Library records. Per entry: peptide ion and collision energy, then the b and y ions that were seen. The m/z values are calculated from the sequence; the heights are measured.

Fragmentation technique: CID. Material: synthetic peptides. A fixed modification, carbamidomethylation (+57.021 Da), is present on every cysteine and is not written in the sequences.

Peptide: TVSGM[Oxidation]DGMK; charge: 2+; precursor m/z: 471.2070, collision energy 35
147.113 | 0.006 y1
201.123 | 0.227 b2
278.153 | 0.001 y2
288.155 | 0.031 b3
299.122 | 0.001 y5++
335.175 | 0.013 y3
345.177 | 0.017 b4
371.149 | 0.053 y7++
420.683 | 0.015 y8++
492.212 | 0.001 b5
597.237 | 0.012 y5
607.239 | 0.012 b6
654.259 | 0.066 y6
664.261 | 0.004 b7
741.291 | 1.000 y7
795.301 | 0.010 b8
840.359 | 0.002 y8

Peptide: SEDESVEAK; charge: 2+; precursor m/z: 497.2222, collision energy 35
147.113 | 0.008 y1
217.082 | 0.282 b2
218.150 | 0.076 y2
267.150 | 0.001 y5++
332.109 | 0.071 b3
347.193 | 0.073 y3
389.185 | 0.011 y7++
446.261 | 0.050 y4
461.151 | 0.062 b4
533.293 | 0.138 y5
548.183 | 0.017 b5
647.252 | 0.020 b6
662.336 | 0.113 y6
776.294 | 0.042 b7
777.362 | 1.000 y7
847.332 | 0.023 b8
906.405 | 0.005 y8

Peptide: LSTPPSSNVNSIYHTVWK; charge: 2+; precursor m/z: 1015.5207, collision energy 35
302.171 | 0.001 b3
333.192 | 0.015 y2
399.224 | 0.001 b4
432.261 | 0.011 y3
496.277 | 0.001 b5
533.308 | 0.023 y4
574.298 | 0.001 y9++
583.309 | 0.002 b6
670.341 | 0.039 b7
670.367 | 0.039 y5
724.370 | 0.001 y12++
749.370 | 0.003 b14++
767.886 | 0.005 y13++
784.384 | 0.005 b8
816.412 | 0.024 y14++
833.430 | 0.077 y6
849.428 | 0.003 b16++
864.939 | 1.000 y15++
883.452 | 0.011 b9
915.463 | 0.182 y16++
942.468 | 0.008 b17++
946.515 | 0.015 y7
958.979 | 0.017 y17++
997.495 | 0.073 b10
1033.547 | 0.026 y8
1084.527 | 0.004 b11
1147.589 | 0.058 y9
1197.611 | 0.011 b12
1246.658 | 0.024 y10
1360.674 | 0.048 b13
1360.701 | 0.048 y11
1447.733 | 0.027 y12
1497.733 | 0.026 b14
1534.765 | 0.017 y13
1598.781 | 0.016 b15
1631.818 | 0.059 y14
1697.849 | 0.042 b16
1728.870 | 0.026 y15
1829.918 | 0.002 y16
1883.929 | 0.005 b17